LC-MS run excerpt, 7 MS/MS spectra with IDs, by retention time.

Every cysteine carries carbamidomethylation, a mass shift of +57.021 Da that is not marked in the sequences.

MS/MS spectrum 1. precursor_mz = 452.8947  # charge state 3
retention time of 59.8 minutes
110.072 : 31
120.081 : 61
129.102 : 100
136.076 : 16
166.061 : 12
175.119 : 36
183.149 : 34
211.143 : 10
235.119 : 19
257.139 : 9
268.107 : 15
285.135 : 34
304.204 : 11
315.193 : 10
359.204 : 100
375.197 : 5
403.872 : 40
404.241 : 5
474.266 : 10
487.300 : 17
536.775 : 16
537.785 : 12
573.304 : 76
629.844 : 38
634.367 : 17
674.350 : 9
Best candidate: FHSTSYFKPSR [99%]
Modifications: none; Intensity explained: 51%; Bond coverage: 6 of 10; Residues whose order the peaks leave open: S3-Y6, P9-S10
Peaks accounted for: y3 (359.204), F immonium (120.081), y10³⁺ (403.872), y1 (175.119), b2 (285.135), H immonium (110.072), y4 (487.300), y5 (634.367), Y immonium (136.076), y9²⁺ (536.775), a2 (257.139)

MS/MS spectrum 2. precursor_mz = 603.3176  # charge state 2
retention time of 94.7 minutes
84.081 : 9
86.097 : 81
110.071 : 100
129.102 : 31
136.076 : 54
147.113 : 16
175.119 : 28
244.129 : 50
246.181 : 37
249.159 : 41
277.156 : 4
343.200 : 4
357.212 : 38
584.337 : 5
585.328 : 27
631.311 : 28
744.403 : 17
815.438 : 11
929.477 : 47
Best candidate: LYNALQQAER [99%]
Modifications: none; Intensity explained: 49%; Bond coverage: 5 of 9; Residues whose order the peaks leave open: L1-Y2, Q6-E9
Peaks accounted for: L/I immonium (86.097), Y immonium (136.076), y8 (929.477), a2 (249.159), y1 (175.119), y5 (631.311), y6 (744.403), y7 (815.438), b2 (277.156)

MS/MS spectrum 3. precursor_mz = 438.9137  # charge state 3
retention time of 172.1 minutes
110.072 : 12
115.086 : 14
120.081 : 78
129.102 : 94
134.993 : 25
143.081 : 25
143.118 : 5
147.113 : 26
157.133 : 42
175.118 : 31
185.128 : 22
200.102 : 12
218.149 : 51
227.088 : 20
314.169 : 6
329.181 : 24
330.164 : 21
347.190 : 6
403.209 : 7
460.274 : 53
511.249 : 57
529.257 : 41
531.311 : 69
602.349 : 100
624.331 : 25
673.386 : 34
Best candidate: QATLDLAAALEAK [99%]
Modifications: none; Intensity explained: 80%; Bond coverage: 9 of 12; Residues whose order the peaks leave open: Q1-A2, T3-D5
Peaks accounted for: y6 (602.349), y1-H2O (129.102), y5 (531.311), b5-H2O (511.249), y4 (460.274), y2 (218.149), internal LA-CO (157.133), b5 (529.257), y7 (673.386), y1 (147.113), internal AA (143.081), b6-H2O (624.331), y3-H2O (329.181), internal LA (185.128), y3-NH3 (330.164), internal AA-CO (115.086), b2 (200.102), internal ALE (314.169), y3 (347.190)

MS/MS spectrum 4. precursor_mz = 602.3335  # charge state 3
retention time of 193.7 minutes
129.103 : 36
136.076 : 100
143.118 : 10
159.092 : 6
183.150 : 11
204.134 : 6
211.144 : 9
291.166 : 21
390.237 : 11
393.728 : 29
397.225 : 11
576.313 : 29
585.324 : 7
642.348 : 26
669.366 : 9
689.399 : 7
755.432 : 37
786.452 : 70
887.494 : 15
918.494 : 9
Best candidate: GLKIDDIYTPLWVSGK [99%]
Modifications: none; Intensity explained: 97%; Bond coverage: 9 of 15; Residues whose order the peaks leave open: G1-D6, G15-K16
Peaks accounted for: Y immonium (136.076), y7 (786.452), b7 (755.432), y1-H2O (129.103), y5 (576.313), y7²⁺ (393.728), b6 (642.348), y3 (291.166), y8 (887.494), internal PL-CO (183.150), y4 (390.237), internal PLW (397.225), a2 (143.118), internal PL (211.144), b8 (918.494), y6 (689.399), W immonium (159.092), y2 (204.134)

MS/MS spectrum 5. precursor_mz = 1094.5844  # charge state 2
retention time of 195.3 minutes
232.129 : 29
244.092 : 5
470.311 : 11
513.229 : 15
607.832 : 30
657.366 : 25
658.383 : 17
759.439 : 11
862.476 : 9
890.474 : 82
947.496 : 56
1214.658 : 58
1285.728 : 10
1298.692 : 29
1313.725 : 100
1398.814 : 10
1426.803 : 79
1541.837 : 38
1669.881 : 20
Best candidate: RVTLSTTMGPGLVIDQSSLNV [99%]
Modifications: none; Intensity explained: 98%; Bond coverage: 11 of 20; Residues whose order the peaks leave open: R1-L4, S5-T6, P10-L12, S17-L19, N20-V21
Peaks accounted for: b13 (1313.725), b8 (890.474), b14 (1426.803), b12 (1214.658), b9 (947.496), b15 (1541.837), b12²⁺ (607.832), y2 (232.129), y13 (1298.692), b13²⁺ (657.366), b16 (1669.881), b6 (658.383), b7 (759.439), b4 (470.311), a14 (1398.814), a13 (1285.728), a8 (862.476), internal DQ (244.092)

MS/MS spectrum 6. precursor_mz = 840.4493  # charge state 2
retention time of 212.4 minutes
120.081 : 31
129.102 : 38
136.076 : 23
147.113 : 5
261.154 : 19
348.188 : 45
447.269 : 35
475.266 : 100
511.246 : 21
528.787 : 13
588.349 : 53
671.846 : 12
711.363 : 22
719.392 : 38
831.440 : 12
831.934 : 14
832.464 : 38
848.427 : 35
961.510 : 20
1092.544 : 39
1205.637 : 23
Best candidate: [Gln->pyro-Glu]-QLLHLMIHSLYSNK [99%]
Modifications: cyclisation to pyroglutamate on the N-terminus; Intensity explained: 95%; Bond coverage: 11 of 13; Residues whose order the peaks leave open: Q1-L3
Peaks accounted for: b4 (475.266), b5 (588.349), y3 (348.188), y9 (1092.544), b7 (832.464), y1-H2O (129.102), b6 (719.392), y7 (848.427), a4 (447.269), y10 (1205.637), Y immonium (136.076), y6 (711.363), y4 (511.246), y8 (961.510), y2 (261.154), parent-NH3²⁺ (831.934), b9²⁺ (528.787), y11²⁺ (671.846), parent-H2O²⁺ (831.440), y1 (147.113)

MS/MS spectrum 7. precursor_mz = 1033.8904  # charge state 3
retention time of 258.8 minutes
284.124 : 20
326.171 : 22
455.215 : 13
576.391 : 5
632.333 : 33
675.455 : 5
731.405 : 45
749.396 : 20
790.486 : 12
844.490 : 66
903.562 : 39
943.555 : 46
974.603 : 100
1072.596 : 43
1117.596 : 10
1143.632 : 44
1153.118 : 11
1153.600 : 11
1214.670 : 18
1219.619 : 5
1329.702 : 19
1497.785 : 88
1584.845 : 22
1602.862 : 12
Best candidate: VLLHLVDIAPLDESSPADAAEVIVNELTR [99%]
Modifications: none; Intensity explained: 95%; Bond coverage: 15 of 28; Residues whose order the peaks leave open: V1-L5, P10-S14, P16-A17, N25-R29
Peaks accounted for: b9 (974.603), y14 (1497.785), y7 (844.490), y8 (943.555), y6 (731.405), y10 (1143.632), y9 (1072.596), b8 (903.562), y5 (632.333), internal PLD (326.171), y15 (1584.845), internal PAD (284.124), y14²⁺ (749.396), y12 (1329.702), y11 (1214.670), internal PLDE (455.215), b15 (1602.862), b7 (790.486), b5 (576.391), b6 (675.455)

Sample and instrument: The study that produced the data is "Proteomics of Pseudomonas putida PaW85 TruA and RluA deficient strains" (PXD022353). The biological material was derived from Pseudomonas putida KT2440. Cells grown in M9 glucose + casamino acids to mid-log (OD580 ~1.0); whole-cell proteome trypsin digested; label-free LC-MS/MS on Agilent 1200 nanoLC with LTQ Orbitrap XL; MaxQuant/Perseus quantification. Sample details: strain: PaW85 (KT2440 isogenic); material: whole cells; genotype: truA deletion; medium: M9 glucose + casamino acids; time: mid-log phase. Protein cleavage by trypsin. Spectra from LTQ Orbitrap XL.